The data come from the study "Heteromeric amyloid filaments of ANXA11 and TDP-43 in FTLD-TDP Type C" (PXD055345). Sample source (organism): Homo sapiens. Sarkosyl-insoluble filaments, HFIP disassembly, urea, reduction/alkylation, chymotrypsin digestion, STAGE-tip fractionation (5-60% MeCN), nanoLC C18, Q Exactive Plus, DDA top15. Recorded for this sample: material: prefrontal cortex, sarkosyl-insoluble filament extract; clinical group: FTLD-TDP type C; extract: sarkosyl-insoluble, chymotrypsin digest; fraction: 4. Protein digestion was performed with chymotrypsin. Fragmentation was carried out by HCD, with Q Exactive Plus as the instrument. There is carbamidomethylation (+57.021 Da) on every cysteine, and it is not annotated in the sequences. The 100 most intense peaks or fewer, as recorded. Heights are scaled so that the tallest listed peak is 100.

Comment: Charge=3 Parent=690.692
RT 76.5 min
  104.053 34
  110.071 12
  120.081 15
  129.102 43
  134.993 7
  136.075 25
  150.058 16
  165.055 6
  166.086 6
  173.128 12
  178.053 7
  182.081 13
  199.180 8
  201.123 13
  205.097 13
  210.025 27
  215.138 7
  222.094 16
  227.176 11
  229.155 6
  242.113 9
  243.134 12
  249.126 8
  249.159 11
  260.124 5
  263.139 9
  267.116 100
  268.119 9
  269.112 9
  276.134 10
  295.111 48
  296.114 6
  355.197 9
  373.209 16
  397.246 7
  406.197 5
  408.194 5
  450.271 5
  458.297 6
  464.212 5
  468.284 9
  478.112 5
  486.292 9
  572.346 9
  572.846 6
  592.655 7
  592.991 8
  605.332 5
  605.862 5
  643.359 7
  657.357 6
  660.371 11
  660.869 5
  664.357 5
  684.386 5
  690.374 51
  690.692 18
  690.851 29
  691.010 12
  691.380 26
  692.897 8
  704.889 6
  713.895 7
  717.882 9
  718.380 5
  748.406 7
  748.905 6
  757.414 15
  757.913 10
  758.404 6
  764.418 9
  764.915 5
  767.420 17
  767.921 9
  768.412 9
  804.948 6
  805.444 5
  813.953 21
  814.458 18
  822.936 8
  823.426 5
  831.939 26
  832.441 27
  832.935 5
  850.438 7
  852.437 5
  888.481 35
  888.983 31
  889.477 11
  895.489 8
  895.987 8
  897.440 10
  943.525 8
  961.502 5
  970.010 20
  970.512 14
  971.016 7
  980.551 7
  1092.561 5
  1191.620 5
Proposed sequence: MYIEVDKVTEREKVTVM
Chance of being right: 99%
Mods: none; Chemical formula: C90H152N22O29S2; Monoisotopic mass: 2069.0537 Da; Intensity explained: 44%; Cleavages seen: 9 of 16; Organism: Homo sapiens; Measured neutral mass: 2069.054 Da; Termini: one end was not made by the enzyme
Assigned peaks: 150.06: y1+, 249.13: y2+, 1092.56: y9+, 660.37: y11++, 717.88: y12++, 767.42: y13++, 831.94: y14++, 888.48: y15++, 592.66: y15+++, 970.01: y16++, 295.11: b2+, 408.19: b3+, 758.40: y13-H2O++, 822.94: y14-H2O++, 823.43: y14-NH3++, 961.50: y16-NH3++, 852.44: b14-NH3++, 267.12: a2+, 690.69: parent+++, 406.20: YIE internal, 104.05: immonium M, 136.08: immonium Y, 268.12: a2+ isotope, 296.11: b2+ isotope, 592.99: y15+++ isotope, 660.87: y11++ isotope, 718.38: y12++ isotope, 767.92: y13++ isotope, 832.44: y14++ isotope, 888.98: y15++ isotope, 889.48: y15++ 2nd isotope, 970.51: y16++ isotope, 971.02: y16++ 2nd isotope